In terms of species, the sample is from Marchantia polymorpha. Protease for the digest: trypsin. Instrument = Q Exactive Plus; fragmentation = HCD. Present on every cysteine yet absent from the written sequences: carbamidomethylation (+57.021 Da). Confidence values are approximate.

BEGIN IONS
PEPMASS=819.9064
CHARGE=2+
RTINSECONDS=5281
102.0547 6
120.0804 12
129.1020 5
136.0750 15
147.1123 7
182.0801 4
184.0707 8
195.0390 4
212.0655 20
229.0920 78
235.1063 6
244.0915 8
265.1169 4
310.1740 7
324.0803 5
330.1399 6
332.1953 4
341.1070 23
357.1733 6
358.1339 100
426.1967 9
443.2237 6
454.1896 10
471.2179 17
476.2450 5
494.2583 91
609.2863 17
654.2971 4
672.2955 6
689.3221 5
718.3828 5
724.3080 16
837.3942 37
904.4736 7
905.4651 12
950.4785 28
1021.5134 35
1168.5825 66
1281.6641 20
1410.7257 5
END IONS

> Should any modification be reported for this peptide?
No.

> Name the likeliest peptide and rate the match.
NNEIFAILDDPSYK
Conf.: firm
Alternatives: n/a

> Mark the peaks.
147.1123 [y1], 310.1740 [y2], 494.2583 [y4], 609.2863 [y5], 724.3080 [y6], 837.3942 [y7], 950.4785 [y8], 1021.5134 [y9], 1168.5825 [y10], 1281.6641 [y11], 229.0920 [b2], 358.1339 [b3], 471.2179 [b4], 689.3221 [b6], 129.1020 [y1-H2O], 476.2450 [y4-H2O], 212.0655 [b2-NH3], 341.1070 [b3-NH3], 454.1896 [b4-NH3], 672.2955 [b6-NH3], 330.1399 [a3], 443.2237 [a4], 244.0915 [internal NE], 332.1953 [internal IFA], 357.1733 [internal NEI], 102.0547 [imm(E)], 120.0804 [imm(F)], 136.0750 [imm(Y)]

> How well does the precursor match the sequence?
Taking 819.9041 as the calculated m/z, the error equals +2.8 ppm.

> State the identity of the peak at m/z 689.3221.
The signal at m/z 689.3221 corresponds to b6, namely the first 6 residues (NNEIFA), charge 1+.